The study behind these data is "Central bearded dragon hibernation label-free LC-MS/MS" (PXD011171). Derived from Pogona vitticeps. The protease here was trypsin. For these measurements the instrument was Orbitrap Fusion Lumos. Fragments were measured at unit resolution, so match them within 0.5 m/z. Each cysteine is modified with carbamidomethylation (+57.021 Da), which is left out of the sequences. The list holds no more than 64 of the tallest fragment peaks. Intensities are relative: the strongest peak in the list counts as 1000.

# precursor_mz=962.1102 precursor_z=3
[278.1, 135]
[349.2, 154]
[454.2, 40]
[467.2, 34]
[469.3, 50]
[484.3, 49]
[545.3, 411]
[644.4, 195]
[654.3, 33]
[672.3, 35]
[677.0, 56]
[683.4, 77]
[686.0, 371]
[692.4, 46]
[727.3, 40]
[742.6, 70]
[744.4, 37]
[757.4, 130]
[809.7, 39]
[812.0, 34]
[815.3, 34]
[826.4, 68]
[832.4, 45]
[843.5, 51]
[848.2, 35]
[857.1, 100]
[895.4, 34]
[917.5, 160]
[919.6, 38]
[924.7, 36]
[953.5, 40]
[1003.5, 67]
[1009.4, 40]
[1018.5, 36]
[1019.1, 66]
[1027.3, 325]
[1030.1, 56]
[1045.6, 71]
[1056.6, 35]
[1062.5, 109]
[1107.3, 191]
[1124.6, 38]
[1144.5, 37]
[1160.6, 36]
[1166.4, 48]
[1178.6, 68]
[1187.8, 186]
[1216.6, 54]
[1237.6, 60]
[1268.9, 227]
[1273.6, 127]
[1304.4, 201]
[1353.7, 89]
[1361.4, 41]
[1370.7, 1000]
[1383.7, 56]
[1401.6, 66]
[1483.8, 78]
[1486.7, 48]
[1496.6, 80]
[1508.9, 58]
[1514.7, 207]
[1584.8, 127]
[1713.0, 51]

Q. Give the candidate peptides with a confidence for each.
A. YNAYCCPGWKTLPGGNQCIVPICR
Confidence in the match: confident

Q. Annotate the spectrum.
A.
y4 545.3
y5 644.4
y6 757.4
y7 917.5
y8 1045.6
y10 1216.6
y11 1273.6
y12 1370.7
y12^2 686.0
y13 1483.8
y13^2 742.6
y14 1584.8
y15 1713.0
y15^2 857.1
y18^2 1027.3
y19^2 1107.3
y21^2 1268.9
y22^2 1304.4
y23^2 1361.4
b2 278.1
b3 349.2
b5 672.3
b6 832.4
b11 1401.6
b12 1514.7
y12-NH3 1353.7
b5-H2O 654.3
b6-NH3 815.3
a4 484.3
a9 1144.5